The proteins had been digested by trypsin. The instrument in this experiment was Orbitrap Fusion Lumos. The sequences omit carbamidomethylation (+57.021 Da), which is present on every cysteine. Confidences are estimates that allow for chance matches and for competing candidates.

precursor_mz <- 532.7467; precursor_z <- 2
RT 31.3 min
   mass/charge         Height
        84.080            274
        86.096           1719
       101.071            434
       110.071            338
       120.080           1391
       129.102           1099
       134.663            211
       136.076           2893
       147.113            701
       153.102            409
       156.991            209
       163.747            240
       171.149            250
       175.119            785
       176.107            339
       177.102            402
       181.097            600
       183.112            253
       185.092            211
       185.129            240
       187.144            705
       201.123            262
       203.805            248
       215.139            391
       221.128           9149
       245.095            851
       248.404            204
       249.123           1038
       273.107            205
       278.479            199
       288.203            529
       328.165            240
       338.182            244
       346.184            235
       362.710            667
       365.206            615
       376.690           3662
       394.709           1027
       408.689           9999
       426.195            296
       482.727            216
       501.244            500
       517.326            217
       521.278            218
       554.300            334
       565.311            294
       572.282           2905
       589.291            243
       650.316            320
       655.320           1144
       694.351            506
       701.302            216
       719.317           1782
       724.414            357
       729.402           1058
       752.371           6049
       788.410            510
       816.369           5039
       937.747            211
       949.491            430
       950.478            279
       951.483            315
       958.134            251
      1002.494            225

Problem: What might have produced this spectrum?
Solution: TFPM(+15.99)AYYR (almost certain)

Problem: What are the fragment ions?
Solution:
- 408.689: y6²⁺
- 221.128: a2
- 752.371: y6-CH4SO
- 816.369: y6
- 376.690: y6-CH4SO²⁺
- 572.282: y4
- 136.076: imm Y
- 719.317: y5
- 120.080: imm F
- 655.320: y5-CH4SO
- 249.123: b2
- 245.095: internal-PM(+15.99)
- 175.119: y1
- 501.244: y3
- 338.182: y2
- 328.165: b3-H2O

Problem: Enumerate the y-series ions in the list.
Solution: y1, y2, y3, y4, y5 and y6.

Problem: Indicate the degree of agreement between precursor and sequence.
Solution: The mass error is -0.8 ppm, as the calculated m/z is 532.7471.

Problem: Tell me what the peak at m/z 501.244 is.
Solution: The annotation at m/z 501.244 is y3, which stands for the last 3 residues (YYR), charge 1+.

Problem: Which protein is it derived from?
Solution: Type I pullulanase (pulA, A0A2G9IGI2), residues 266 to 273 (not unique: other genes encoding it, 2).